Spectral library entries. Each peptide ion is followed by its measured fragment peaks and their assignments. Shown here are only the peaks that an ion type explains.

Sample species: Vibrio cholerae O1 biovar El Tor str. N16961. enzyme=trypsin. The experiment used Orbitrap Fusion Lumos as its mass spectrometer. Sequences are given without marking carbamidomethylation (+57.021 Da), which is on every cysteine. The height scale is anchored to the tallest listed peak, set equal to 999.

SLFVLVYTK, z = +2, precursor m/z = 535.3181
(120.081 353) = imm F
(129.103 414) = y1-H2O
(130.087 119) = y1-NH3
(136.076 266) = imm Y
(147.113 245) = y1
(173.129 999) = a2
(201.123 253) = b2
(248.162 58) = y2
(348.194 74) = b3
(360.229 56) = internal-LFV
(411.225 135) = y3
(510.294 150) = y4
(623.378 207) = y5
(722.447 171) = y6
(869.515 307) = y7
How sure: 0.99